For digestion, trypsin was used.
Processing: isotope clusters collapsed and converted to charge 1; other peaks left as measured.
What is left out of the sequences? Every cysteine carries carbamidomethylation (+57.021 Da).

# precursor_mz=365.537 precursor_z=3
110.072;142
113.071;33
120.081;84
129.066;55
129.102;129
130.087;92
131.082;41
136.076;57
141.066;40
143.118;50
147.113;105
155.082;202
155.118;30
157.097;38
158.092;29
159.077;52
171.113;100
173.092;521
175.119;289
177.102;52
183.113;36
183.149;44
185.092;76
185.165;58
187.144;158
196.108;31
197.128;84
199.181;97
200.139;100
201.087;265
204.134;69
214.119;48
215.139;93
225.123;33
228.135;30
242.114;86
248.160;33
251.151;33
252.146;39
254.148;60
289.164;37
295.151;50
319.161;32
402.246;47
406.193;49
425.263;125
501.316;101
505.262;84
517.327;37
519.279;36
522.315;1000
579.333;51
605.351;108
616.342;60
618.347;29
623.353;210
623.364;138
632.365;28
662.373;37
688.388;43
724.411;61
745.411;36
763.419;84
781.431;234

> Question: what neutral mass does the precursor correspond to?
1093.589 Da; that is (m/z − 1.00728) times 3.

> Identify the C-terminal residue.
Residue: arginine (R).

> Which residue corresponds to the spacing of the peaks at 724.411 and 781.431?
Gap 57.020: glycine (G), residue mass 57.021.

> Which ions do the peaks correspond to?
110.072 H immonium; 131.082 int(GT-CO); 141.066 int(GT-H2O); 143.118 int(LG-CO); 158.092 y1-NH3; 159.077 int(GT); 171.113 int(LG); 173.092 a2; 175.119 y1; 201.087 b2; 251.151 int(LH); 295.151 y2-NH3; 425.263 y3; 522.315 y4; 605.351 y5-H2O; 623.364 y5; 724.411 y6; 763.419 y7-H2O; 781.431 y7

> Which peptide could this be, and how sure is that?
AELGTTPLHR 99%

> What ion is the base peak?
You are looking at y4 at m/z 522.315, which corresponds to the last 4 residues (PLHR), charge 1+.